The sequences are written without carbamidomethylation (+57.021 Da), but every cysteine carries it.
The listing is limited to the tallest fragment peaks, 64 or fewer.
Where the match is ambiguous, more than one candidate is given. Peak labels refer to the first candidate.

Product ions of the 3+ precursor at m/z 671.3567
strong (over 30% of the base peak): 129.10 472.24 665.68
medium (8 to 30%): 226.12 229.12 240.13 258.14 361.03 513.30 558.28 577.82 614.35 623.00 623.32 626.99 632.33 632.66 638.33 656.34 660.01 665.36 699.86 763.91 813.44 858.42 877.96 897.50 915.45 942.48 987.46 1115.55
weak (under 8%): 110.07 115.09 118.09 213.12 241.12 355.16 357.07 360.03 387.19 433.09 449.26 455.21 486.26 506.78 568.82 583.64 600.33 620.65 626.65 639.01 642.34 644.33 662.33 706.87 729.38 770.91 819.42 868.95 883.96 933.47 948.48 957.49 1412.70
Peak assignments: 600.33 = y5 | 1115.55 = y9 | 558.28 = y9²⁺ | 763.91 = y13²⁺ | 486.26 = b4 | 897.50 = b8 | 449.26 = b8²⁺ | 1412.70 = b12 | 706.87 = b12²⁺ | 819.42 = b14²⁺ | 883.96 = b15²⁺ | 933.47 = b16²⁺ | 129.10 = y1-H2O | 665.36 = p-H2O³⁺ | 665.68 = p-NH3³⁺ | 355.16 = internal PQE | 387.19 = internal KEE
Proposed peptide: EEVKSPVKEEEKPQEVK
Probability: 0.85
Close rivals: none of these (confidence 0.15)
Modified residues: none | Molecular formula: C87H146N22O32 | Calculated mass: 2011.0474 Da | Backbone bonds with an ion: 6 of 16 | Protein match: Neurofilament heavy polypeptide (NEFH, P12036) | Protein positions: 818-834 | Stretches of unproven order: E1-K4, S5-K8, E9-K12, P13-Q14

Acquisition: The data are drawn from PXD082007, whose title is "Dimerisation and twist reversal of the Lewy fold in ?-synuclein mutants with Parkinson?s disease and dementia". Sample from Homo sapiens. The sample: material: brain; extract: sarkosyl-insoluble fraction; method: label-free LC-MS/MS, Q Exactive Plus. The sample was digested using trypsin. Frag. method: HCD.